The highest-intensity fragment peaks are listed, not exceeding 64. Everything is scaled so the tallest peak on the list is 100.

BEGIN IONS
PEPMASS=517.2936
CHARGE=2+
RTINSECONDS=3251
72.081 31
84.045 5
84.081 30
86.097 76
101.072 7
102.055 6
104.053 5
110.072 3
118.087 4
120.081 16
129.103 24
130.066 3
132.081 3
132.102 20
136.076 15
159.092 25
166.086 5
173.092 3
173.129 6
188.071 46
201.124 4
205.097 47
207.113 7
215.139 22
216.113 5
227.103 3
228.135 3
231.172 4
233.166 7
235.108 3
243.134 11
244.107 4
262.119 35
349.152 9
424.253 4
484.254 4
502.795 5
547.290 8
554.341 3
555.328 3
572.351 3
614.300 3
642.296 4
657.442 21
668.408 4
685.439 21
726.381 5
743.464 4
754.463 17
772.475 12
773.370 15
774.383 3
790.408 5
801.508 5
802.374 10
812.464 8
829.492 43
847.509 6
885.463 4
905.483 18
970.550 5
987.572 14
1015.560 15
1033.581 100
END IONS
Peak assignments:
imm. K-NH3: 84.081
imm. L/I: 86.097
imm. W: 159.092
y1: 205.097
y2-H2O: 244.107
y2: 262.119
y3: 349.152
b5-H2O: 554.341
b5-NH3: 555.328
b5: 572.351
a6: 657.442
b6-NH3: 668.408
b6: 685.439
b7-H2O: 754.463
b7: 772.475
b8-NH3: 812.464
b8: 829.492
y8: 905.483
precursor: 1033.581
Peptide call: KSRLSISGW
Confidence in the match: 99%
Modified residues: none
Theoretical neutral mass: 1032.5716 Da
Error: +1.0 ppm
Cleavages seen: 5 of 8
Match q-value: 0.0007
From protein: Prolyl 3-hydroxylase OGFOD1 (OGFOD1, Q8N543)
Residues whose order the peaks leave open: S2-S5

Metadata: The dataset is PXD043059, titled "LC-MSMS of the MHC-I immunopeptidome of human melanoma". The sample comes from Homo sapiens. Conditions of this sample: extract: MHC class I immunoprecipitated peptides. Digestion protocol: none (no protease). These spectra were measured on orbitrap.